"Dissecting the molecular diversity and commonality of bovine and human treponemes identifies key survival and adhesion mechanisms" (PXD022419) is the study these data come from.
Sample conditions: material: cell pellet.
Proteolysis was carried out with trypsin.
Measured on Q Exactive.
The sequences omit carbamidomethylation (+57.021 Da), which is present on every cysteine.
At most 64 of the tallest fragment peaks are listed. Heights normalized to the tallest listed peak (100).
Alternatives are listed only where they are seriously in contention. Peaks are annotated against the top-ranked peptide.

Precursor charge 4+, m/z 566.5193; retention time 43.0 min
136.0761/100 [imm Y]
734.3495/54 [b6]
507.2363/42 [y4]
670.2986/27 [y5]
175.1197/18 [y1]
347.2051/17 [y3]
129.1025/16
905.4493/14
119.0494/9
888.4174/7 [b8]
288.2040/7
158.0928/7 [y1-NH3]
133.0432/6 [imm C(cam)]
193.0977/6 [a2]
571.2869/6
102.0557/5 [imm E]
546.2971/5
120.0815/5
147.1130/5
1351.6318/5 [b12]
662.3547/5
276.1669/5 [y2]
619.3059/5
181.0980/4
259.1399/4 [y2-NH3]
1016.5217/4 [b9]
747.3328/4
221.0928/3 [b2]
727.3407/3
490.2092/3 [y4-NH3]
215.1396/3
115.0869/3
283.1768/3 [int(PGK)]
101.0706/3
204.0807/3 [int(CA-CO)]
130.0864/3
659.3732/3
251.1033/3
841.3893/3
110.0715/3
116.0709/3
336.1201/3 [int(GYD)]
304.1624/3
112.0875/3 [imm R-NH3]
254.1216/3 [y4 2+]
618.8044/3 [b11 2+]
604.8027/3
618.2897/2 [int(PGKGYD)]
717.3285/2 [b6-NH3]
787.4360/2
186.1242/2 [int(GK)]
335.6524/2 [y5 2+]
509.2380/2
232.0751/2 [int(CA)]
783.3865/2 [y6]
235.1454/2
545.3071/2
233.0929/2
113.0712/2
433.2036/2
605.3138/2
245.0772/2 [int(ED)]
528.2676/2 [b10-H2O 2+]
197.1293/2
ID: YGLREDPGKGYDELYCATR [0.99]
Chemical formula: C98H147N27O33S
Precursor mass error: +4.7 ppm
Share of listed intensity explained: 72%
Protein: Glutamyl-tRNA(Gln) amidotransferase subunit A (gatA, A0AA87TEE6)
Measured neutral mass: 2262.048 Da
Residues the ladder does not order: Y1-G2, L3-D6, P7-G8, G10-Y11